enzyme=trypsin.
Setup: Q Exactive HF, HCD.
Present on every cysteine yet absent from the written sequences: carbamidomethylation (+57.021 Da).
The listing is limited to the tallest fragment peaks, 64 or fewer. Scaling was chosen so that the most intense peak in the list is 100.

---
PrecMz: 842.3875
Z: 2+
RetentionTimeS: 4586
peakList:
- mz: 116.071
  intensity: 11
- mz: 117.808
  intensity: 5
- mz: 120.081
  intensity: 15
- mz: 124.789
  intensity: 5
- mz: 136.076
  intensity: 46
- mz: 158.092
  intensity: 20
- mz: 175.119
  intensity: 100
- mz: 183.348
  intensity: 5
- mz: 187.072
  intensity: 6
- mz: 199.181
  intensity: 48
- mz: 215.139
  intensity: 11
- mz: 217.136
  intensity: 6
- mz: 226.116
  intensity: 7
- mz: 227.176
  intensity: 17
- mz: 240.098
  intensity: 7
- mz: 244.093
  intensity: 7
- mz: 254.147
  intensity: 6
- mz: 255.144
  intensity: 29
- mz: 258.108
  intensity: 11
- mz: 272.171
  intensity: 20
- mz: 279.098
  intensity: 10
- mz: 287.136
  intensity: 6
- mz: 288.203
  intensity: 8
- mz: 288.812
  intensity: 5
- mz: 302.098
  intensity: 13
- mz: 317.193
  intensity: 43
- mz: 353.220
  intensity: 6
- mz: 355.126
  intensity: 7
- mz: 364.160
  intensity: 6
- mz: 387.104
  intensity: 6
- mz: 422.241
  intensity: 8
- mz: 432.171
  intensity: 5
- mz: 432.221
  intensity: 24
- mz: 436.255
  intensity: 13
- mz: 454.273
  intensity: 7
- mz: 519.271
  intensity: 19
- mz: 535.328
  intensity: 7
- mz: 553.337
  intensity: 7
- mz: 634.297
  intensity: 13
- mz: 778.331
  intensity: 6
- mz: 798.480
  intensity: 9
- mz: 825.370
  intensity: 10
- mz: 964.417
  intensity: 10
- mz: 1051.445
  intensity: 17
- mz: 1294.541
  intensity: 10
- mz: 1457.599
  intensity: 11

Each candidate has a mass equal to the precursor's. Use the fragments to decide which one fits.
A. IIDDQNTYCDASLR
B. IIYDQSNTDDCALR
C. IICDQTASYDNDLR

B: IIYDQSNTDDCALR.

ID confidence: 99%
Peak identities:
y1: 175.119
a2: 199.181
immonium Y: 136.076
y1-NH3: 158.092
y4: 519.271
b2: 227.176
y9: 1051.445
y5: 634.297
y12: 1457.599
y8: 964.417
int. YD: 279.098
y11: 1294.541
y2: 288.203
int. DQ: 244.093